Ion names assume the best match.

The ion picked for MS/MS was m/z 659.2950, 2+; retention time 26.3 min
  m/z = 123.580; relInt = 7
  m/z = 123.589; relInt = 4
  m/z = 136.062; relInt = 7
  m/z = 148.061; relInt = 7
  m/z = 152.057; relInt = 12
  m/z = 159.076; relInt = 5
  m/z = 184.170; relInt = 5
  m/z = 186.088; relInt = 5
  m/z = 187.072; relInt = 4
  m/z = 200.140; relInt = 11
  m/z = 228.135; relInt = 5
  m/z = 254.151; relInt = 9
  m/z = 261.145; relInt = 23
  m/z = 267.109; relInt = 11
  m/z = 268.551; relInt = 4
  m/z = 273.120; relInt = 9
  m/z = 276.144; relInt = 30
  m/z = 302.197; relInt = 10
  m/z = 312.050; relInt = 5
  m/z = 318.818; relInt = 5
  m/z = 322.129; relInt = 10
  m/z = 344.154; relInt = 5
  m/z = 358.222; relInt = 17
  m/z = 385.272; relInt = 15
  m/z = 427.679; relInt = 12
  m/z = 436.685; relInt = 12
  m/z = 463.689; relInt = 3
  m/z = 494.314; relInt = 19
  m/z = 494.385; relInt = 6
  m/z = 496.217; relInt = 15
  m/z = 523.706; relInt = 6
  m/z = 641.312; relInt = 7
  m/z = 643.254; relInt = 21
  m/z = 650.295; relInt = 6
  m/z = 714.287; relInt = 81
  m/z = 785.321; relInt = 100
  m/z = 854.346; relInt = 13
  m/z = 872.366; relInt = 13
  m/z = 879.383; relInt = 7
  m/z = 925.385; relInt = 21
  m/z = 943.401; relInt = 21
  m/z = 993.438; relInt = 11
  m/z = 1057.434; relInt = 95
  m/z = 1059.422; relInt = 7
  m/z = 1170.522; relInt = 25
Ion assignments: 148.061 (y1 +E); 261.145 (y2 +I); 267.109 (b2 +HE); 496.217 (b5 +SAA); 643.254 (b6 +M(ox)); 322.129 (b6^2); 714.287 (b7 +A); 785.321 (b8 +A); 872.366 (b9 +S); 436.685 (b9^2); 943.401 (b10 +A); 1057.434 (b11 +N); 1170.522 (b12 +I); 854.346 (b9-H2O); 427.679 (b9-H2O^2); 925.385 (b10-H2O); 993.438 (b11-CH4SO); 650.295 (precursor-H2O^2); 159.076 (SA internal); 186.088 (AN internal); 200.140 (NI-CO internal); 228.135 (NI internal); 273.120 (SAN internal)
Proposed peptides:
1) HESAAM(ox)AASANIE 99%
Matched intensity: 73%; Bonds covered: 9 of 12; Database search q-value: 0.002; Source protein: Porimin (TMEM123, Q8N131); Residues: 27-39; Order not shown by the fragments: H1-E2, S3-A5

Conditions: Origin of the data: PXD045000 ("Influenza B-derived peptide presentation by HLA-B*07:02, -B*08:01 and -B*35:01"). The specimen is from Homo sapiens. Conditions of this sample: strain: C1R.B*35:01; material: B-lymphoblastoid cells; genotype: transfected with HLA-B*35:01; treatment: uninfected; extract: HLA class I peptides immunopurified with W6/32 antibody; fraction: pool 1. Proteolytic digestion was not part of the sample preparation. MS instrument: Q Exactive.